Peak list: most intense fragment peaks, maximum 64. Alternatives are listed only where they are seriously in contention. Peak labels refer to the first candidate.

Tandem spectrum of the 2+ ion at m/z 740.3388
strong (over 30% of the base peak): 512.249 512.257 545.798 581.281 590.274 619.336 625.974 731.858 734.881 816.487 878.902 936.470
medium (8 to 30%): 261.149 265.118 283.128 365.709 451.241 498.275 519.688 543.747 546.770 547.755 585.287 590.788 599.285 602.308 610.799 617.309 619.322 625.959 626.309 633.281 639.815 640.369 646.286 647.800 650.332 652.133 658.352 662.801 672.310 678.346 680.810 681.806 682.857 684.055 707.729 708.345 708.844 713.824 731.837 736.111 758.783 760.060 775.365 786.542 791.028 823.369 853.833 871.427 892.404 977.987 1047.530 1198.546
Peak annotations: 283.128 -> y2 | 823.369 -> b7 | 936.470 -> b8 | 512.249 -> b9++ | 599.285 -> b11++ | 680.810 -> b12++ | 265.118 -> y2-H2O | 546.770 -> b10-H2O++ | 590.274 -> b11-H2O++ | 672.310 -> b12-NH3++ | 708.345 -> precursor-CH4SO++ | 731.837 -> precursor-NH3++ | 708.844 -> precursor-CH4SO++ 13C
Assignment: PAHM[+15.9949]LQEISSSYT
Certainty: 0.90
Next best: none close
Modifications: oxidation on M4; Chemical formula: C63H98N16O23S; Mass error: -5.5 ppm; Matched intensity: 24%; Bonds covered: 5 of 12; From protein: Acyl-CoA desaturase 1 (Scd1, P13516); Precursor neutral mass: 1478.663 Da; Residues the ladder does not order: P1-E7

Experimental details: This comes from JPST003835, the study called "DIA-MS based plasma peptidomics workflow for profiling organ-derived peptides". Taxon: Mus musculus. Recorded for this sample: material: liver; extract: endogenous peptide extract. No protease was added before measurement. Measurements were performed with timsTOF HT as the instrument.